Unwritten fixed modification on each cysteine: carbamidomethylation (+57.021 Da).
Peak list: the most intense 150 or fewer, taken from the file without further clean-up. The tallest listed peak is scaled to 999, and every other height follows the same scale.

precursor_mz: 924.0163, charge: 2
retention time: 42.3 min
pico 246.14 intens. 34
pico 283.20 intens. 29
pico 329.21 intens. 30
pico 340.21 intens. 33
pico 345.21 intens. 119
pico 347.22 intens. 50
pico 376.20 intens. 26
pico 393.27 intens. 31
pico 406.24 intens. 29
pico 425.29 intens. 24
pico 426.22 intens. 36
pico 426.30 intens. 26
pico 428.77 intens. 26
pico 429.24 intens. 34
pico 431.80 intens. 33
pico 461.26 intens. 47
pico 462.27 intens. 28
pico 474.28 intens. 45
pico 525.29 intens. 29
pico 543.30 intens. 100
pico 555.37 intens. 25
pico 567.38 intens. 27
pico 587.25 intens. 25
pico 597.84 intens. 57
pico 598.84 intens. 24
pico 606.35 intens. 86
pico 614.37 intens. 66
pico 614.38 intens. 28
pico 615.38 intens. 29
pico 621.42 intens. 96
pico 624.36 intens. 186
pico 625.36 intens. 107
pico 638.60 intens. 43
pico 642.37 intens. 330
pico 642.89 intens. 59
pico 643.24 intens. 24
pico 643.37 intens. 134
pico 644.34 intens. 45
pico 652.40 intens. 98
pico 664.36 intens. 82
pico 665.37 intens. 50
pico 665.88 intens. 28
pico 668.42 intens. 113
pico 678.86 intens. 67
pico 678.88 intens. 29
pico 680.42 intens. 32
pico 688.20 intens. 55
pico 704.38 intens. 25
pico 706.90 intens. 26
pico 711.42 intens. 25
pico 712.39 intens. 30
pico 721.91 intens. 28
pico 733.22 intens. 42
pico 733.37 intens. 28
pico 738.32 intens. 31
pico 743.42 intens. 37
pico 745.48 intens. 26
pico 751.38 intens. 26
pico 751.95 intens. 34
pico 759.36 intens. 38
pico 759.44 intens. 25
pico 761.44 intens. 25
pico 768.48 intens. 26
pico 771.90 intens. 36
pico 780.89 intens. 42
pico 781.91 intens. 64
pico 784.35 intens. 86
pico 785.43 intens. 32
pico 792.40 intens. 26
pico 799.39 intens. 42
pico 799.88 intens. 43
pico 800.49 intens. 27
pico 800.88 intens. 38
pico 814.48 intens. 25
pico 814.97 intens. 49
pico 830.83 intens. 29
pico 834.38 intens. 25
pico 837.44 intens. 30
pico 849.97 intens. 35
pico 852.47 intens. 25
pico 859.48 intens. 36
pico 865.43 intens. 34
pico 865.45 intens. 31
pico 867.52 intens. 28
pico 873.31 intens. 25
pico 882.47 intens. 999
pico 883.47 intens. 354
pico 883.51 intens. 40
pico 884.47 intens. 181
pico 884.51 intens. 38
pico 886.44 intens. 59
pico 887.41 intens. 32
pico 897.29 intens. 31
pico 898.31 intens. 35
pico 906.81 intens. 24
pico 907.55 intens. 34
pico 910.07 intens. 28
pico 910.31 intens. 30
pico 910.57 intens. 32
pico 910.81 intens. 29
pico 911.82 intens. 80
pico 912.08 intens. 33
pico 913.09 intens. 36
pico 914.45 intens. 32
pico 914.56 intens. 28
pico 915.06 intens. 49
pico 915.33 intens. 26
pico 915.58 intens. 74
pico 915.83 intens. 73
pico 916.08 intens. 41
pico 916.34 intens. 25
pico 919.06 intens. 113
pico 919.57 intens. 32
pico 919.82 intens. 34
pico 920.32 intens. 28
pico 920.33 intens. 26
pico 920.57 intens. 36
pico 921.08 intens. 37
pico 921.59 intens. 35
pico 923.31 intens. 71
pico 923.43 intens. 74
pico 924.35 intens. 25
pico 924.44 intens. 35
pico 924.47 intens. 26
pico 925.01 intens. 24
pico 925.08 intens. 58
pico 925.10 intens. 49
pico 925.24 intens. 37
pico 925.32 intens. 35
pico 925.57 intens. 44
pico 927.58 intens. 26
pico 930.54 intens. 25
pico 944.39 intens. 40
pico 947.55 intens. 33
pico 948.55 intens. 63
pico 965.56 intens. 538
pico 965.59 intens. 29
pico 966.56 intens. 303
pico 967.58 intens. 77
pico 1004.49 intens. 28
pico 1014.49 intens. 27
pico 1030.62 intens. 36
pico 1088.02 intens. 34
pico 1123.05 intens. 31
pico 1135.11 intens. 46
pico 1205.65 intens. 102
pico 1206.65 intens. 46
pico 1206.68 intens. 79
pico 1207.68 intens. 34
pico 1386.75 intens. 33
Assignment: STGVPTVPLLPPQVNQSL
Conf.: almost certain
PTMs: none; Monoisotopic mass: 1846.0200 Da; Error: -1.1 ppm; Explained intensity: 36%; Backbone bonds with an ion: 9 of 17; Measured neutral mass: 1846.018 Da
Marked peaks:
y8: 882.47
b10: 965.56
y8 13C: 883.47
b7: 642.37
b7-H2O: 624.36
b4: 345.21
y11: 1205.65
b6: 543.30
a7: 614.37
y3: 347.22
y4: 461.26
y11 13C: 1206.65
y8-NH3: 865.43
b3: 246.14
b10-H2O: 947.55
b14: 1386.75
y7: 785.43
y3-H2O: 329.21
b6-H2O: 525.29
a8: 711.42
b9: 852.47

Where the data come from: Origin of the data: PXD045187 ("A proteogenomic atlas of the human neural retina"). Taxonomy: Homo sapiens. The enzyme used for digestion was chymotrypsin. Measurements were performed with timsTOF Pro 2 as the instrument. The fragment scans are low resolution (about ±0.5 m/z).